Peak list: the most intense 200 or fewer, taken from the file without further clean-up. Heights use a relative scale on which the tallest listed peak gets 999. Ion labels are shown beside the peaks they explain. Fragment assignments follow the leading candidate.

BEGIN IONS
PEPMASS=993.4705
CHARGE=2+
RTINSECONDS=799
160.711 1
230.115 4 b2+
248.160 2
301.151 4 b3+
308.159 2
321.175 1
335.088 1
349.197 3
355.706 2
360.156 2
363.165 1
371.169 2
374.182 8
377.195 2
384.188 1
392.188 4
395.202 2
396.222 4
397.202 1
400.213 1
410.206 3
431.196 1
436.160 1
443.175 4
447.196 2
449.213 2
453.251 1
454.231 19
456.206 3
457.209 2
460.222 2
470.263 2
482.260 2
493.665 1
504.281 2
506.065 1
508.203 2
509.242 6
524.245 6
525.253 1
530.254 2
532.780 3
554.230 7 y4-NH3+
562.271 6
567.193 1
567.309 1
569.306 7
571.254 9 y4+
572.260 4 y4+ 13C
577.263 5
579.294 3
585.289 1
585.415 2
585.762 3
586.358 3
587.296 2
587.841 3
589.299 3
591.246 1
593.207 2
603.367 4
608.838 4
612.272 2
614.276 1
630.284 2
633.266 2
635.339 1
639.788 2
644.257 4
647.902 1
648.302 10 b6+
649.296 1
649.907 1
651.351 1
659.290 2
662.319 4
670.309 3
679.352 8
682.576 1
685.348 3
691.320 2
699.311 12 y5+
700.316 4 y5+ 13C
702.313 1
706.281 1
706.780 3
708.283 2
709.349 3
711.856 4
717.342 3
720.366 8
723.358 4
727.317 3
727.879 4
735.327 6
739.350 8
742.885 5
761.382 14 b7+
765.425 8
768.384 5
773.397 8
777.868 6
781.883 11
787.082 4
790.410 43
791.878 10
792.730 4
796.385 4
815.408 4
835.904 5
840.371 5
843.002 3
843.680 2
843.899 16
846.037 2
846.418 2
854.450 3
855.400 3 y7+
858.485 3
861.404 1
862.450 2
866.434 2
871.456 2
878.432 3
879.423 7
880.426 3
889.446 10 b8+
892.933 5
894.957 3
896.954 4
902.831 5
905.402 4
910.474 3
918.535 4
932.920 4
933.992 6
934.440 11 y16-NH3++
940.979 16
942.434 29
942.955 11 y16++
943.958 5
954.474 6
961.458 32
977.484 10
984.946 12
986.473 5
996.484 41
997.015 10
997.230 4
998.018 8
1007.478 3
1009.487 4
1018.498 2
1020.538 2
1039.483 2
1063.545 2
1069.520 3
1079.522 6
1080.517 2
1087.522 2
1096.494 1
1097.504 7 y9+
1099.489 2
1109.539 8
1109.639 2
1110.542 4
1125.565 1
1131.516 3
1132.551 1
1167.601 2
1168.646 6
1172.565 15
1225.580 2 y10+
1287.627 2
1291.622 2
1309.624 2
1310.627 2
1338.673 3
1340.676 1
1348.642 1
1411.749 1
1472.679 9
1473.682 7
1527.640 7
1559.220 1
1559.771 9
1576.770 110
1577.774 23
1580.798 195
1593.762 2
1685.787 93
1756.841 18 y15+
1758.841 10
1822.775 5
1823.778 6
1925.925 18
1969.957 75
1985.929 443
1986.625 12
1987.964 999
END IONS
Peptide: TQAPSYLQQNGVQNYM(+15.99)K, probability 0.90
Mods: oxidation on M16; Monoisotopic mass: 1984.9313 Da; Matched intensity: 4%; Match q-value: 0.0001; From protein: Cullin-5 (Cul5, Q9D5V5); Measured neutral mass: 1984.926 Da

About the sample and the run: Taxonomy: Mus musculus. Sample details: extract: BONCAT-labelled protein enrichment (DBCO beads). Proteins were digested with trypsin. The experiment used timsTOF Pro as its mass spectrometer.